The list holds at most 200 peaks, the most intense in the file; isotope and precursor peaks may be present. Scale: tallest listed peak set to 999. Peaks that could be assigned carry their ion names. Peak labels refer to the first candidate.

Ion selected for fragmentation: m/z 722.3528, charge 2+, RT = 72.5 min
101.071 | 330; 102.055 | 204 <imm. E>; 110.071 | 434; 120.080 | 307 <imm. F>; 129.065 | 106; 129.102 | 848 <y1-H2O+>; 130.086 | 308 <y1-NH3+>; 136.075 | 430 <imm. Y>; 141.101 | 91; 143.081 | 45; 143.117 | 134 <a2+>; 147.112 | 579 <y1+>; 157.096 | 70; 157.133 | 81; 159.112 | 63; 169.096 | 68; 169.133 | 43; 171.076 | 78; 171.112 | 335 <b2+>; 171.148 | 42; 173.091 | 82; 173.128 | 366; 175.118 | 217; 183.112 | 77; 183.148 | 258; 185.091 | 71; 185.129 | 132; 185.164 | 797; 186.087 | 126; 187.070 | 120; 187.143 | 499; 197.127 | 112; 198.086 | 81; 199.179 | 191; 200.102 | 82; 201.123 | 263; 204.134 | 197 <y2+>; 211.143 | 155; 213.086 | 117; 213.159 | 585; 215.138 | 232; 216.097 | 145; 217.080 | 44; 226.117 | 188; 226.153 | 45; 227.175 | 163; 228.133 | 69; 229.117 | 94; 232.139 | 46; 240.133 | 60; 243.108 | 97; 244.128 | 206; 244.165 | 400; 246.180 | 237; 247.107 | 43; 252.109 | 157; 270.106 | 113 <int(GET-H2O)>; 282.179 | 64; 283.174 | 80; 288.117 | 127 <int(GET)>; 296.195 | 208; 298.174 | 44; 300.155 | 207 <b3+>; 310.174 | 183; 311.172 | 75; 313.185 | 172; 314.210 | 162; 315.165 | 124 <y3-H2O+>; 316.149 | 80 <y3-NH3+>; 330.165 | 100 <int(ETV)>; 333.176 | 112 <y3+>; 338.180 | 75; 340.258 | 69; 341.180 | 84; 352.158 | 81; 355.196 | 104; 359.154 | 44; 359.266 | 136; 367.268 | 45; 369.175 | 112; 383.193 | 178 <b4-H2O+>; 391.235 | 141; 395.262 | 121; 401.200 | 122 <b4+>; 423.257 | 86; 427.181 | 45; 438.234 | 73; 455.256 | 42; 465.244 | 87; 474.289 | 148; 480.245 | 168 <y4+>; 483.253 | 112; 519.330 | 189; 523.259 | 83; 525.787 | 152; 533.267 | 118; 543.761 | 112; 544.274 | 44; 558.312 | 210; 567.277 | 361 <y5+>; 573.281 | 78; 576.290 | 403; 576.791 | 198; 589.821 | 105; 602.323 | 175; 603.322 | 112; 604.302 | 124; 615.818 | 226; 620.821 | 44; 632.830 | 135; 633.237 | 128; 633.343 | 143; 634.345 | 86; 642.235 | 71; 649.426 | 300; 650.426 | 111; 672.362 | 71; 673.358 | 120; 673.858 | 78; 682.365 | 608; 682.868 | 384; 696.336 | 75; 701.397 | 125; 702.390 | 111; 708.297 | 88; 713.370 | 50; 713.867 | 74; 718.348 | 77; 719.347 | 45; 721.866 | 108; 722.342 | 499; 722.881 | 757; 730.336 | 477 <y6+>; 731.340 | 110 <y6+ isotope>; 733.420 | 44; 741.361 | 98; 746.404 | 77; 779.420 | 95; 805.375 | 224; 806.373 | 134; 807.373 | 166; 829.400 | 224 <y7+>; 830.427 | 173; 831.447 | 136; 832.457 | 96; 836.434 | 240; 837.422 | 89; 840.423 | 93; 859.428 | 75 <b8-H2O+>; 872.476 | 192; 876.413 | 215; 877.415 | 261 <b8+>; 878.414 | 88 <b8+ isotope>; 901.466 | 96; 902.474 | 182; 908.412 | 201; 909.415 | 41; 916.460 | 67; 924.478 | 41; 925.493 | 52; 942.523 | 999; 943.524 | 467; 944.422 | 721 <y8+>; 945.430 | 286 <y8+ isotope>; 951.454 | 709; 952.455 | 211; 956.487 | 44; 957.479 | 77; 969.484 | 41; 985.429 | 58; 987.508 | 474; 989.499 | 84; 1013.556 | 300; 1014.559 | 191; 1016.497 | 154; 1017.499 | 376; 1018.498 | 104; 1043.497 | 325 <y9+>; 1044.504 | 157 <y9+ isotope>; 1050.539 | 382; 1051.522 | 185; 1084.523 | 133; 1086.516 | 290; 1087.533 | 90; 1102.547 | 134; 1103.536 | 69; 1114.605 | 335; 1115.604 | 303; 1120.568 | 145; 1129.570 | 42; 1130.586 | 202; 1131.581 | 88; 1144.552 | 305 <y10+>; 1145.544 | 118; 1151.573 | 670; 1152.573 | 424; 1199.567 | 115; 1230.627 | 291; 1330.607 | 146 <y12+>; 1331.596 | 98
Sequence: LGETVDVYSFEGK
Reliability: 99%
PTMs: none | Monoisotopic mass: 1442.6929 Da | Precursor mass error: -1.3 ppm | Share of listed intensity explained: 22% | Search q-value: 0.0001 | Protein's organism: Vibrio cholerae | Observed mass: 1442.691 Da | Stretches of unproven order: none

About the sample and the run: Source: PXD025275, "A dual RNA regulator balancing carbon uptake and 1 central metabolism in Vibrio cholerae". This sample is of Vibrio cholerae O1 biovar El Tor str. N16961 origin. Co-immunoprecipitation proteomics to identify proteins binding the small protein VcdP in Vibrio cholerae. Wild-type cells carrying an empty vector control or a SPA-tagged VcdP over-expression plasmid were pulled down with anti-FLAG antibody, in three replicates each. Sample details: material: cell lysate immunoprecipitate; genotype: wild type with empty vector control; treatment: anti-FLAG pull-down; medium: LB; time: mid-log phase. Proteolysis was carried out with trypsin. Fragmentation was carried out by HCD, with Q Exactive Plus as the instrument.